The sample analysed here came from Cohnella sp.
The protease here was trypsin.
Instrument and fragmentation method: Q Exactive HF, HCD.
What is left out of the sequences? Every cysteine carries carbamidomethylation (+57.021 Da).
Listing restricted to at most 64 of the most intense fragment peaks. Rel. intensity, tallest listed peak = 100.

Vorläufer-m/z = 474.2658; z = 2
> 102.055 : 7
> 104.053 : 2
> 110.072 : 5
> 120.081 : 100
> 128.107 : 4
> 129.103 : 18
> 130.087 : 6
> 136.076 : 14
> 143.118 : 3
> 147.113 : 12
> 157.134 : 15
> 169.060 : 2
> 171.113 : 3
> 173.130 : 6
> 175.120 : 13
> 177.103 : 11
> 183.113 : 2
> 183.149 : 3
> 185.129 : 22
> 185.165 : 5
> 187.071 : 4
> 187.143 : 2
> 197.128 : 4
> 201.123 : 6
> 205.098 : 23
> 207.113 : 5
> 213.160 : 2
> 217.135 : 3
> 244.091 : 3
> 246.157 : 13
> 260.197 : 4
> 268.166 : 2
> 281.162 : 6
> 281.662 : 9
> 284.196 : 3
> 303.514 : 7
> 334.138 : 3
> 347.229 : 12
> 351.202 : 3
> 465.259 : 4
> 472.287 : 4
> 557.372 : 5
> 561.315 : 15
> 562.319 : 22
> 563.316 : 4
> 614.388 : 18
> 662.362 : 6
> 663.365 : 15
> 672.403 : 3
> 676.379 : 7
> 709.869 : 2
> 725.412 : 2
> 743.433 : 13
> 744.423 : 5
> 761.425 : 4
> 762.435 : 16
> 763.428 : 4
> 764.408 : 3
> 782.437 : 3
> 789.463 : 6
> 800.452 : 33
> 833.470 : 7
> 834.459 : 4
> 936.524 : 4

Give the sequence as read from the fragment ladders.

Precursor neutral mass is 946.517 Da (m/z 474.2658, charge state 2+).

Stepping through the y ions from the C-terminus, beginning from water plus a proton (19.018):
y1 147.113: +128.095 = K
y2 260.197: +113.084 = L/I
y3 347.229: +87.032 = S
y5 557.372: +210.143 = a gap that may be L/I + P (this step gives no order)
y6 614.388: +57.016 = G
y7 743.433: +129.045 = E
y8 800.452: +57.019 = G
From the last y ion up to MH+: 147.07 = F

The b ions, taken from the N-terminus, build up from a proton (1.007):
b2 205.098: +204.091 = a gap that may be F + G (this step gives no order)
b3 334.138: +129.040 = E

Reading, N- to C-terminus: FGEG<gap 210.143>SLK (unresolved stretches are given as masses). I and L are not distinguished.

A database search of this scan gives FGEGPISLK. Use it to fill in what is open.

PI accounts for the 210.143 gap (calc. 210.137).
The peptide's calculated mass is 946.512 Da.

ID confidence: 99%
Fragment matches:
- 102.055: imm. E
- 120.081: imm. F
- 129.103: y1-H2O
- 130.087: y1-NH3
- 147.113: y1
- 169.060: internal GE-H2O
- 173.130: internal IS-CO
- 177.103: a2
- 183.113: internal IS-H2O
- 187.071: internal GE
- 201.123: internal IS
- 205.098: b2
- 244.091: internal GEG
- 260.197: y2
- 268.166: internal GPI
- 334.138: b3
- 347.229: y3
- 465.259: precursor-H2O 2+
- 557.372: y5
- 614.388: y6
- 725.412: y7-H2O
- 743.433: y7
- 782.437: y8-H2O
- 800.452: y8